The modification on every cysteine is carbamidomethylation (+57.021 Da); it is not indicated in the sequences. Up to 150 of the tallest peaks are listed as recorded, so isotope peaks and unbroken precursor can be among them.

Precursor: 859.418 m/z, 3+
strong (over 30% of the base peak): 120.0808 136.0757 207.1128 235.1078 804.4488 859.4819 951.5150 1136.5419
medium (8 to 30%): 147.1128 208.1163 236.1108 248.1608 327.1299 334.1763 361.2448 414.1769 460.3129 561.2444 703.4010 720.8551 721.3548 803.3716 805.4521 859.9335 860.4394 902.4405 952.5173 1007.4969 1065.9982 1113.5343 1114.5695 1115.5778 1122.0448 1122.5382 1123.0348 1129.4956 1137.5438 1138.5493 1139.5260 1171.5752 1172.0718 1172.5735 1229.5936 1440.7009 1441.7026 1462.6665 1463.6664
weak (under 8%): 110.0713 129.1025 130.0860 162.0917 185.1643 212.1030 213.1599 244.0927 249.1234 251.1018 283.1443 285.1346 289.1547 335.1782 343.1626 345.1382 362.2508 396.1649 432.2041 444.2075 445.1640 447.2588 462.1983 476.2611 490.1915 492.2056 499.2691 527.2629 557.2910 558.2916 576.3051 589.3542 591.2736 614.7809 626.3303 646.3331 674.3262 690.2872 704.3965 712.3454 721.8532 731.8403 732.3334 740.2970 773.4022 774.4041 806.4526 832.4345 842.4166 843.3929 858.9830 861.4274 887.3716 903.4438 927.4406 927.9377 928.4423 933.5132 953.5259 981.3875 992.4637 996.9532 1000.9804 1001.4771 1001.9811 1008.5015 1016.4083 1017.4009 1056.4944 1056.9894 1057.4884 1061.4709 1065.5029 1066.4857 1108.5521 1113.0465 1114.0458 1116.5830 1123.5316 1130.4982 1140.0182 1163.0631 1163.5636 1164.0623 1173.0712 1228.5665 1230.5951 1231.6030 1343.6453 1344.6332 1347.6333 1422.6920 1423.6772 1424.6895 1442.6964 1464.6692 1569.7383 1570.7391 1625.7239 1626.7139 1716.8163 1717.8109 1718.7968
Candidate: SFVLEFHFEPNDYFTNEVLTK, probability 99%
Elemental formula: C122H170N26O36
Share of listed intensity explained: 82%
Backbone bonds with an ion: 19 of 20
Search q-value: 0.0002
Source protein: Nucleosome assembly protein 1-like 1 (Nap1l1, P28656)
Location: 211-231
Taxon: Mus musculus
Peptide ends: one end was not made by the enzyme
Annotation: 147.1128 y1, 248.1608 y2, 361.2448 y3, 460.3129 y4, 589.3542 y5, 703.4010 y6, 804.4488 y7, 951.5150 y8, 476.2611 y8++, 1114.5695 y9, 1229.5936 y10, 1343.6453 y11, 1440.7009 y12, 720.8551 y12++, 1569.7383 y13, 1716.8163 y14, 927.4406 y15++, 1000.9804 y16++, 1065.5029 y17++, 1122.0448 y18++, 1171.5752 y19++, 235.1078 b2, 334.1763 b3, 447.2588 b4, 576.3051 b5, 1007.4969 b8, 1136.5419 b9, 1347.6333 b11, 674.3262 b11++, 1462.6665 b12, 731.8403 b12++, 1625.7239 b13, 129.1025 y1-H2O, 130.0860 y1-NH3, 933.5132 y8-H2O, 1422.6920 y12-H2O, 1423.6772 y12-NH3, 712.3454 y12-NH3++, 992.4637 y16-NH3++, 1056.4944 y17-H2O++, 1113.0465 y18-H2O++, 1113.5343 y18-NH3++, 1163.0631 y19-NH3++, 842.4166 b7-H2O, 207.1128 a2, 1108.5521 a9, 185.1643 VL-CO internal, 212.1030 PN internal, 213.1599 VL internal, 244.0927 NE internal, 249.1234 FT internal, 285.1346 FH internal, 327.1299 PND internal, 343.1626 NEV internal, 345.1382 TNE internal, 396.1649 EFH-H2O internal, 414.1769 EFH internal, 432.2041 FHF internal, 444.2075 TNEV internal, 490.1915 PNDY internal, 492.2056 FTNE internal, 527.2629 LEFH internal, 561.2444 EFHF internal, 110.0713 imm(H), 120.0808 imm(F), 136.0757 imm(Y), 208.1163 a2 M+1, 236.1108 b2 M+1, 335.1782 b3 M+1, 362.2508 y3 M+1, 721.3548 y12++ M+1, 721.8532 y12++ M+2, 805.4521 y7 M+1, 806.4526 y7 M+2, 927.9377 y15++ M+1, 928.4423 y15++ M+2, 952.5173 y8 M+1, 953.5259 y8 M+2, 1001.4771 y16++ M+1, 1001.9811 y16++ M+2, 1008.5015 b8 M+1, 1056.9894 y17-H2O++ M+1, 1057.4884 y17-H2O++ M+2, 1065.9982 y17++ M+1, 1114.0458 y18-NH3++ M+1, 1115.5778 y9 M+1, 1116.5830 y9 M+2, 1122.5382 y18++ M+1, 1123.0348 y18++ M+2, 1123.5316 y18++ M+3, 1137.5438 b9 M+1, 1138.5493 b9 M+2, 1163.5636 y19-NH3++ M+1, 1164.0623 y19-NH3++ M+2, 1172.0718 y19++ M+1, 1172.5735 y19++ M+2, 1173.0712 y19++ M+3, 1230.5951 y10 M+1, 1231.6030 y10 M+2, 1424.6895 y12-NH3 M+1, 1441.7026 y12 M+1, 1442.6964 y12 M+2, 1463.6664 b12 M+1, 1464.6692 b12 M+2, 1570.7391 y13 M+1, 1626.7139 b13 M+1, 1717.8109 y14 M+1

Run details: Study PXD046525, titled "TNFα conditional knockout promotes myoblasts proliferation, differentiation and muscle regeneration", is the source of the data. Biological source: Mus musculus. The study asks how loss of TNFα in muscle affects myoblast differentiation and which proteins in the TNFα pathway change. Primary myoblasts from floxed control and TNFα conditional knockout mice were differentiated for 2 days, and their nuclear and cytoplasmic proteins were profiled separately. Proteolytic enzyme: trypsin. Acquisition: HCD on Orbitrap Exploris 480.